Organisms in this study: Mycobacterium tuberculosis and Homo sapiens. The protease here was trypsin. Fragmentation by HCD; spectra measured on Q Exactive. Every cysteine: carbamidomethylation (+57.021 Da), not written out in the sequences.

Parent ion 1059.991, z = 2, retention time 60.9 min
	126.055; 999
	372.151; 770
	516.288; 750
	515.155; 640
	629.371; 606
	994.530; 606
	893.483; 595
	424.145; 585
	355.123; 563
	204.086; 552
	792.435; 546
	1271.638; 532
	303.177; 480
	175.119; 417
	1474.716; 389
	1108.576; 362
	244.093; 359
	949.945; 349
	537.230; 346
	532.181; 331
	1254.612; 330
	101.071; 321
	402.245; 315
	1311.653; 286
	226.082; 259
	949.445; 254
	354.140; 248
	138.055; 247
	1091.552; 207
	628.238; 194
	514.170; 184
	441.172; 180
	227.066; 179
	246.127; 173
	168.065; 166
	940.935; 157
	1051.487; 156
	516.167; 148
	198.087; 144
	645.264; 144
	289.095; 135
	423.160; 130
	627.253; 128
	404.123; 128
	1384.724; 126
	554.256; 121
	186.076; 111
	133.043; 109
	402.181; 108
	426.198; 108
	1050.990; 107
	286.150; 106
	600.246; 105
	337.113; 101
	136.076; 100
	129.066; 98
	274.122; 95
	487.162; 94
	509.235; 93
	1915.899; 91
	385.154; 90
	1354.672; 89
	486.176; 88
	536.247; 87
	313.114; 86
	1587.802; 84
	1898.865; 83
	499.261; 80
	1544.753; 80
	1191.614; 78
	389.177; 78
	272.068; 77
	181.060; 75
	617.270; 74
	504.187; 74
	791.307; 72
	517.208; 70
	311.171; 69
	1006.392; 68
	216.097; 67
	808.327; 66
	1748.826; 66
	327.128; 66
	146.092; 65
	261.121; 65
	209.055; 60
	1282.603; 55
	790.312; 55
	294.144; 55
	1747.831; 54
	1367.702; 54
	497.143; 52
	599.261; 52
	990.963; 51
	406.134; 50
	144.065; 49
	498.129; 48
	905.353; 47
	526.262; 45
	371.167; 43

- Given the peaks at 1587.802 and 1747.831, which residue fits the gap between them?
  Taking the difference yields 160.029, in agreement with cysteine (C) with carbamidomethylation, residue mass 160.031.

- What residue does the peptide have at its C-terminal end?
  Arginine (R).

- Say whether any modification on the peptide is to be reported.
  Yes, the peptide carries an N-acetylhexosamine on N7.

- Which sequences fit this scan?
  QDQCIYN[HexNAc]TTYLNVQR - probable

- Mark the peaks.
  175.119 y1+ | 303.177 y2+ | 402.245 y3+ | 516.288 y4+ | 629.371 y5+ | 792.435 y6+ | 893.483 y7+ | 994.530 y8+ | 1311.653 y9+ | 1474.716 y10+ | 1587.802 y11+ | 1747.831 y12+ | 244.093 b2+ | 372.151 b3+ | 532.181 b4+ | 645.264 b5+ | 808.327 b6+ | 286.150 y2-NH3+ | 499.261 y4-NH3+ | 226.082 b2-H2O+ | 227.066 b2-NH3+ | 354.140 b3-H2O+ | 355.123 b3-NH3+ | 514.170 b4-H2O+ | 515.155 b4-NH3+ | 627.253 b5-H2O+ | 628.238 b5-NH3+ | 790.312 b6-H2O+ | 791.307 b6-NH3+ | 101.071 a1+ | 216.097 a2+ | 504.187 a4+ | 617.270 a5+ | 1050.990 precursor-H2O++ | 246.127 internal CI-CO | 274.122 internal CI | 289.095 internal QC | 402.181 internal QCI | 404.123 internal DQC | 517.208 internal DQCI | 133.043 C(cam) immonium | 136.076 Y immonium | 1051.487 precursor-H2O++ 13C | 1748.826 y12+ 13C